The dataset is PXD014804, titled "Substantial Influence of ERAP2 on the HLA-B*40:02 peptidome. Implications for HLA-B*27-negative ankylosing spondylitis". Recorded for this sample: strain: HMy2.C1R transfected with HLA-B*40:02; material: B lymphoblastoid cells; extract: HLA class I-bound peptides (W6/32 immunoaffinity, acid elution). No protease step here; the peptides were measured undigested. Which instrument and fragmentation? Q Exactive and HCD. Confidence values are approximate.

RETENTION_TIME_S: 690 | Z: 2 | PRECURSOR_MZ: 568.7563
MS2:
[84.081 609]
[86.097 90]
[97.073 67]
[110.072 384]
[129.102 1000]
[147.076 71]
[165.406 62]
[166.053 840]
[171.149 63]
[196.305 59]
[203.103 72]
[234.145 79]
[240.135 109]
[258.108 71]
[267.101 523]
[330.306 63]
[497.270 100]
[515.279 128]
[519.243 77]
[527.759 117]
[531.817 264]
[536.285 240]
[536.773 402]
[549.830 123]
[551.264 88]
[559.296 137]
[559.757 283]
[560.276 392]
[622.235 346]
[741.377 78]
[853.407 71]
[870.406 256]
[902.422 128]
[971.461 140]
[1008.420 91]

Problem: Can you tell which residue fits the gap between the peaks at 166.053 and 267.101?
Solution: The residue mass of threonine (T) is 101.048, which matches the gap of 101.048.

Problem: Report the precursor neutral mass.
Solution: 1135.498 Da, calculated as (m/z − 1.00728) × 2.

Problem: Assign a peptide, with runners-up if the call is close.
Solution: KEKEPEETM[Oxidation], probability 0.90

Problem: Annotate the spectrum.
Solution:
ion	m/z
imm K-NH3	84.081
y1	166.053
y2-CH4SO	203.103
b2-H2O	240.135
y2	267.101
b4-H2O	497.270
b4	515.279
prec-H2O^2+	559.757
y5	622.235
b6	741.377
b7-NH3	853.407
b7	870.406
b8	971.461
y8	1008.420